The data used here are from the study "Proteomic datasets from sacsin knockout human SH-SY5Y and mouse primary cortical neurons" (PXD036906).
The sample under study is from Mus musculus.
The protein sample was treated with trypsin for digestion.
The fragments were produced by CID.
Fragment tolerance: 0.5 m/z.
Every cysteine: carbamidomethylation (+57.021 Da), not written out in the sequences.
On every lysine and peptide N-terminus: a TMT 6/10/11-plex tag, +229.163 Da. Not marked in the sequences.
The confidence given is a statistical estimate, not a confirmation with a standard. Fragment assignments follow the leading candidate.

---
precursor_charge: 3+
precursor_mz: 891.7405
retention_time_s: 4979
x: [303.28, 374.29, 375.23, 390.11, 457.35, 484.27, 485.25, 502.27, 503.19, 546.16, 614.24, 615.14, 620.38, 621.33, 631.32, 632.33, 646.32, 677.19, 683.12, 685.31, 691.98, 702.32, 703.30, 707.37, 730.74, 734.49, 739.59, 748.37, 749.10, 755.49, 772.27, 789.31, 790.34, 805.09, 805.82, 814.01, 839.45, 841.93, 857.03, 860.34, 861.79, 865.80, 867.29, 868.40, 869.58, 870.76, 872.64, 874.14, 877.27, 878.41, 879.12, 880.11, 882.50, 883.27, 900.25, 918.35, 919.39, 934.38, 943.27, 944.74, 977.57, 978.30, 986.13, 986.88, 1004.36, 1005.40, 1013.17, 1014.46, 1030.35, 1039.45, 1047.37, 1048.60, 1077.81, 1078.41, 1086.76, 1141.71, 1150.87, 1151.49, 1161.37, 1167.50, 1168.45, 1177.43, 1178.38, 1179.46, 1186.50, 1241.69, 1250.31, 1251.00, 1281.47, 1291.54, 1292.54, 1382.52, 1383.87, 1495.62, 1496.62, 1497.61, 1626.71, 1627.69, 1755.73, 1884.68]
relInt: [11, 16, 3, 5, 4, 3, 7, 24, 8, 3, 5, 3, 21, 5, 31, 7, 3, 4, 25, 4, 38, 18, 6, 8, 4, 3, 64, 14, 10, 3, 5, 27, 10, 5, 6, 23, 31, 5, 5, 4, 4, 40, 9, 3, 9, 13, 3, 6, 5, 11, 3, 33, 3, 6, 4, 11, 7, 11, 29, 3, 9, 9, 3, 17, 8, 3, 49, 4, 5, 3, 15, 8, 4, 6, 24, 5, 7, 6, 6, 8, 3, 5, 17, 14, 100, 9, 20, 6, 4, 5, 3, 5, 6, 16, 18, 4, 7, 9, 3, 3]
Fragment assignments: 303.28 -> y2 +QR; 374.29 -> y3 +A; 502.27 -> y4 +Q; 631.32 -> y5 +E; 702.32 -> y6 +A; 789.31 -> y7 +S; 918.35 -> y8 +E; 1047.37 -> y9 +E; 1178.38 -> y10 +M; 1291.54 -> y11 +L; 646.32 -> y11++; 457.35 -> b2 +NL; 620.38 -> b3 +Y; 707.37 -> b4 +S; 867.29 -> b5 +C; 1039.45 -> b7 +GD; 1167.50 -> b8 +Q; 1281.47 -> b9 +N; 1382.52 -> b10 +T; 691.98 -> b10++; 1495.62 -> b11 +L; 748.37 -> b11++; 1626.71 -> b12 +M; 814.01 -> b12++; 1755.73 -> b13 +E; 878.41 -> b13++; 1884.68 -> b14 +E; 943.27 -> b14++; 986.88 -> b15++ +S; 1086.76 -> b17++ +AE; 1186.50 -> b19++ +QA; 1250.31 -> b20++ +Q; 484.27 -> y4-H2O; 485.25 -> y4-NH3; 614.24 -> y5-NH3; 685.31 -> y6-NH3; 739.59 -> b11-H2O++; 869.58 -> b13-H2O++; 977.57 -> b15-H2O++; 1013.17 -> b16-H2O++; 839.45 -> a5; 934.38 -> b14-H2O++ or b14-NH3++; 375.23 -> y3 iso1; 503.19 -> y4 iso1; 621.33 -> b3 iso1; 632.33 -> y5 iso1; 703.30 -> y6 iso1; 790.34 -> y7 iso1; 868.40 -> b5 iso1; 919.39 -> y8 iso1; 1168.45 -> b8 iso1; 1179.46 -> y10 iso1; 1292.54 -> y11 iso1; 1496.62 -> b11 iso1; 1627.69 -> b12 iso1
First choice: NLYSCGDQNTLMEESAEQAQR
Assignment confidence: confident, 99%
Could also be: nothing close
Formula: C105[13C]4H174N31[15N]O42S2
Matched intensity: 72%
Protein: Dynamin-1 (Dnm1, P39053)
Location: 704-724
Taxon: Mus musculus
Measured neutral mass: 2672.200 Da
Cleavage: one end was not made by the enzyme
Residues the ladder does not order: N1-L2, G6-D7